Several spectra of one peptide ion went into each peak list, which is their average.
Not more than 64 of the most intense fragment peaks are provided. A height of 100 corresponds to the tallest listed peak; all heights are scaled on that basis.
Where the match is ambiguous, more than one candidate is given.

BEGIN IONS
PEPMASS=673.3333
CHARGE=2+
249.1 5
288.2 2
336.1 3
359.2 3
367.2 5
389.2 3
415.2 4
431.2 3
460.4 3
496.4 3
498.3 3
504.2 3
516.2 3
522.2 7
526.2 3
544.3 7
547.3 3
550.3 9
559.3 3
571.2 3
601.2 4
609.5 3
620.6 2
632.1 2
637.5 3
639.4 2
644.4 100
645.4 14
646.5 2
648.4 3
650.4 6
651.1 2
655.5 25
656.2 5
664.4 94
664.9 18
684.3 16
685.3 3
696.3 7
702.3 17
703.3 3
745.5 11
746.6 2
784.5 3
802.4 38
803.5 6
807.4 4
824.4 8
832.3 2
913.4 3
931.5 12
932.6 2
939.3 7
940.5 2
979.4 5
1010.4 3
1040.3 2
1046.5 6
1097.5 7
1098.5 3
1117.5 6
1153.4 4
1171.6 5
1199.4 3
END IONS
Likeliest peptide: IDADEGTPSTAIR
P(correct): 99%
Competing matches: -
Molecular formula: C55H92N16O23
Calculated mass: 1344.6521 Da
Matched intensity: 70%
Bond coverage: 11 of 12
Taxon: Schizosaccharomyces pombe
Residues the ladder does not order: I1-D2
Matched peaks:
- y2, 288.2
- y3, 359.2
- b4, 415.2
- y4, 460.4
- a5, 516.2
- b5-H2O, 526.2
- b5, 544.3
- y5, 547.3
- y11-H2O²⁺, 550.3
- y11²⁺, 559.3
- b6, 601.2
- y6, 644.4
- y6 iso1, 645.4
- p-H2O²⁺, 664.4
- b7-H2O, 684.3
- b7-H2O iso1, 685.3
- b7, 702.3
- b7 iso1, 703.3
- y7, 745.5
- y7 iso1, 746.6
- y8-H2O, 784.5
- y8, 802.4
- y8 iso1, 803.5
- y9-H2O, 913.4
- y9, 931.5
- y9 iso1, 932.6
- y10, 1046.5
- y11, 1117.5
- b12, 1171.6

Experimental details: The sample analysed here came from Schizosaccharomyces pombe. Acquired with CID fragmentation. Fragments were measured at unit resolution, so match them within 0.5 m/z.